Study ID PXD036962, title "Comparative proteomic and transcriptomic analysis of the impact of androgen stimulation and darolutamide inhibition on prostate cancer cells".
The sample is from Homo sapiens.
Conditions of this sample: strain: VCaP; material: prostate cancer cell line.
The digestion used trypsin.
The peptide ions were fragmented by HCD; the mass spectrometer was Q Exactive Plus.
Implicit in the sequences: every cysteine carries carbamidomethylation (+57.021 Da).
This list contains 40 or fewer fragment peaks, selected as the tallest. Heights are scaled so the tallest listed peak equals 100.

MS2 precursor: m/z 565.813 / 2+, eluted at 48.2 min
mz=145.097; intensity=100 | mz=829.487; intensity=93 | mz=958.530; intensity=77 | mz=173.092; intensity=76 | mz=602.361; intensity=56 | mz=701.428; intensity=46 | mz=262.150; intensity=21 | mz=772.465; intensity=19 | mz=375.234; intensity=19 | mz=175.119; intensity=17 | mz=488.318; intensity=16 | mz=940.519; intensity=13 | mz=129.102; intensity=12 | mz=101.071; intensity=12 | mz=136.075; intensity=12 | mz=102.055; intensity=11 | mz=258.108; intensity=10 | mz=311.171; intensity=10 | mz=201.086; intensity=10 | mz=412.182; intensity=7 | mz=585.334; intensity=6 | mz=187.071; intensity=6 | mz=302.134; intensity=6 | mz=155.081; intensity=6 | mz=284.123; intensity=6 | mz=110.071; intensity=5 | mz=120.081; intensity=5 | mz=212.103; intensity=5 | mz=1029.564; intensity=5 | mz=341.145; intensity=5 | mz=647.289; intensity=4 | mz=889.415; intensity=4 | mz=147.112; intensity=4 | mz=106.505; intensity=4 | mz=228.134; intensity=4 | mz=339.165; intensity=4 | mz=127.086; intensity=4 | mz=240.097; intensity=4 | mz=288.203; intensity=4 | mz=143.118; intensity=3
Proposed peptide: TAEGAVNLISR - 0.99
Matched intensity: 87%
Bonds covered: 10 of 10
Species: Homo sapiens
Precursor neutral mass: 1129.611 Da
Order taken from the database: none
Peak assignments: 175.119 (y1), 262.150 (y2), 375.234 (y3), 488.318 (y4), 602.361 (y5), 701.428 (y6), 772.465 (y7), 829.487 (y8), 958.530 (y9), 1029.564 (y10), 173.092 (b2), 302.134 (b3), 585.334 (y5-NH3), 940.519 (y9-H2O), 155.081 (b2-H2O), 284.123 (b3-H2O), 341.145 (b4-H2O), 412.182 (b5-H2O), 145.097 (a2), 187.071 (int(EG)), 201.086 (int(AE)), 228.134 (int(NL)), 240.097 (int(AEG-H2O)), 258.108 (int(AEG)), 102.055 (imm(E))